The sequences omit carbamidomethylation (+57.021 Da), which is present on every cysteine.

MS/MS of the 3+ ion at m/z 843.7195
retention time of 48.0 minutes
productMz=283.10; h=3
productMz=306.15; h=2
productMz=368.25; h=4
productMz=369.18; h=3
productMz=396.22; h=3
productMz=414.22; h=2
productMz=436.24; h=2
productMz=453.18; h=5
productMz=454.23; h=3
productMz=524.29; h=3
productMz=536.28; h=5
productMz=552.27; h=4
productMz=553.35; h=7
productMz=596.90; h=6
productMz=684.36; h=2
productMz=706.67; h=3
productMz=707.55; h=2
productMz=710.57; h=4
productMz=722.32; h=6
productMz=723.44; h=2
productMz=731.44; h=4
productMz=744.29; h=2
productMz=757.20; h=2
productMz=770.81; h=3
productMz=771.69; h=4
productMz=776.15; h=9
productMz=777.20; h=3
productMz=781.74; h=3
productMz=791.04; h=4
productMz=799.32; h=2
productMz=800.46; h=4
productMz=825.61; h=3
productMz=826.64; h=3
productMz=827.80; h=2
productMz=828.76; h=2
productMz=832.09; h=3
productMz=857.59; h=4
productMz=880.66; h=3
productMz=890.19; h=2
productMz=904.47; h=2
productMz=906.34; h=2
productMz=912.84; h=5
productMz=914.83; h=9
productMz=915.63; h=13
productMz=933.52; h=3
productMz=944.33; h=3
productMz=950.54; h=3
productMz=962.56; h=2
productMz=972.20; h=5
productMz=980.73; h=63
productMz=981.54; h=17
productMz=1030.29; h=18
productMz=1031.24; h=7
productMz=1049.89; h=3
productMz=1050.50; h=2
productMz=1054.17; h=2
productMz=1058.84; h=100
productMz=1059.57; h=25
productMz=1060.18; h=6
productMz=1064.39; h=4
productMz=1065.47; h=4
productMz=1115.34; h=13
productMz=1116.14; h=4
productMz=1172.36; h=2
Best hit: EGNIGVMDYMNIKNIDADTEMR
Confidence in the match: confident, 99%
Runners-up: none
Mods: none
Formula: C104H169N29O38S3
Precursor error: +0.8 ppm
Cleavages seen: 13 of 21
Order not fixed by the main ion series: E1-N3, N11-K13, I15-D16, A17-D18, T19-E20, M21-R22
Fragment ions:
b3-H2O+	283.10
y2+	306.15
b4-H2O+	396.22
b4+	414.22
b5-H2O+	453.18
y4+	536.28
b6-H2O+	552.27
y12++	710.57
y6+	722.32
y6+ M+1	723.44
y13++	776.15
b8-NH3+	799.32
y14++	857.59
b16++	904.47
y15++	914.83
y8+	950.54
y16++	980.73
y17++	1030.29
y18++	1058.84
y9+	1064.39
y9+ M+1	1065.47
y19++	1115.34

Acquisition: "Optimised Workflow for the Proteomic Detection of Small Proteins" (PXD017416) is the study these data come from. The sample was obtained from Bacillus subtilis subsp. subtilis str. 168. Recorded for this sample: strain: 168 trp+; material: cells (intracellular proteins); extract: Arg-C digest; method: LTQ Orbitrap Elite, CID. Fragment ions were generated by CID. Low-resolution MS/MS; allow 0.5 m/z on fragment masses.